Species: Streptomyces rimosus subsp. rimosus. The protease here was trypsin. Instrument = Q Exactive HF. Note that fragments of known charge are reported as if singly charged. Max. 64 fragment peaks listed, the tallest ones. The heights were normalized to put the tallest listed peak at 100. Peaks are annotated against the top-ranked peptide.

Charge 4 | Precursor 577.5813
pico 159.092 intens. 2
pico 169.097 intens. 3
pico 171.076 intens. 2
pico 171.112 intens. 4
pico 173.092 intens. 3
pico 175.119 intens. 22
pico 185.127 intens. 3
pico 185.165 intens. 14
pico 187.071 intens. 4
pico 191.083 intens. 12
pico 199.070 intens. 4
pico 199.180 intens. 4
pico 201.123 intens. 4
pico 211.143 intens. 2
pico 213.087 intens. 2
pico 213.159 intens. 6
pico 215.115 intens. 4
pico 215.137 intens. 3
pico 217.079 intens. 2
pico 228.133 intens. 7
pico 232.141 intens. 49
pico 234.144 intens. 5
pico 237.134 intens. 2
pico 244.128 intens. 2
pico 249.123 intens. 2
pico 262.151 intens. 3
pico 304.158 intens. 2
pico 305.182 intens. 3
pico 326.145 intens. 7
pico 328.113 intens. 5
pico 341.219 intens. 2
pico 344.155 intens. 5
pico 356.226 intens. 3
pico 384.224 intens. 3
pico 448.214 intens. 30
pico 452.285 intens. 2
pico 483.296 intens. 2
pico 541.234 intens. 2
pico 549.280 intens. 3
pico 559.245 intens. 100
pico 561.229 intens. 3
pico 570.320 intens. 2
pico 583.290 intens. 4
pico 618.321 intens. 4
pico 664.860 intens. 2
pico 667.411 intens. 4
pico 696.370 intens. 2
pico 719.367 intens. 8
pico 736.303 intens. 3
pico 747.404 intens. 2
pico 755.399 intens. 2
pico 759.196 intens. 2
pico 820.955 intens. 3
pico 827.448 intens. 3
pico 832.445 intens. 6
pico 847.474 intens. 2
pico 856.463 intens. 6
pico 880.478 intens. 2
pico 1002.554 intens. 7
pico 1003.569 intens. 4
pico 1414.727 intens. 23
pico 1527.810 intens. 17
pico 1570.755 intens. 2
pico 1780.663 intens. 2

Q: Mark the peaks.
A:
- a(2), 185.165
- b(2), 213.159
- int(LGG), 228.133
- y(2), 234.144
- y(3), 305.182
- int(TSH), 326.145
- int(LGGL), 341.219
- y(11)(2+), 570.320
- y(6), 618.321
- b(8), 667.411
- y(7), 719.367
- y(15)-H2O(2+), 755.399
- y(16)(2+), 820.955
- y(8), 832.445
- y(17)-H2O(2+), 847.474
- y(17)(2+), 856.463
- y(10), 1002.554
- y(14), 1414.727
- y(15), 1527.810

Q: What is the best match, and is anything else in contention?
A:
1. VLGGLGVAIISTSHGLLTGQQASK, probability 99%